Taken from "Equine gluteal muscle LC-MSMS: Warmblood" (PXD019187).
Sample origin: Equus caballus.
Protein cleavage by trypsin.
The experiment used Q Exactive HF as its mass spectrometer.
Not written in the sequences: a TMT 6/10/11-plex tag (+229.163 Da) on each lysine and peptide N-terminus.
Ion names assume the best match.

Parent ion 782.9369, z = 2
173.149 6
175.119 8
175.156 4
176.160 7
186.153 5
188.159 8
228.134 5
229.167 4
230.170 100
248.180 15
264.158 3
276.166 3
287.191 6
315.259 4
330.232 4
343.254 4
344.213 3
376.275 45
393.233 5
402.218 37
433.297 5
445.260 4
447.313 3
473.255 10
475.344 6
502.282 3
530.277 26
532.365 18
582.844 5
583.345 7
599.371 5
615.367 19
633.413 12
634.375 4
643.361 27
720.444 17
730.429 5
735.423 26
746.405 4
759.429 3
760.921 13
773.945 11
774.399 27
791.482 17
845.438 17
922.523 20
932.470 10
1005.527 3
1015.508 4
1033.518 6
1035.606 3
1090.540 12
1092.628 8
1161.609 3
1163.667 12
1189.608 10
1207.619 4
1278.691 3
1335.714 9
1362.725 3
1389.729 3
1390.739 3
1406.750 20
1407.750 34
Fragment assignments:
tag ion	230.170
b1	287.191
y1	376.275
b2	402.218
a3	445.260
b3	473.255
y2	475.344
a4	502.282
b4	530.277
y3	532.365
a5	615.367
y4	633.413
b5	643.361
y5	720.444
a6	746.405
b6	774.399
y6	791.482
b7	845.438
y7	922.523
b8	932.470
a9	1005.527
b9-H2O	1015.508
b9	1033.518
y8	1035.606
b10	1090.540
y9	1092.628
a11	1161.609
y10	1163.667
b11	1189.608
y11	1278.691
Sequence: GDAGIMASTGVK
Certainty: 0.99
Other possibilities: none close
Modified residues: only the fixed ones | Chemical formula: C61[13C]8H119N15[15N]2O21S | Monoisotopic mass: 1563.8696 Da | Error: -6.6 ppm | Bond coverage: 11 of 11 | Protein: NAD(P)H-hydrate epimerase (NAXE, A0A3Q2LNW9) | Residues: 47-58 | Organism: Equus caballus | Precursor neutral mass: 1563.859 Da | Order not shown by the fragments: none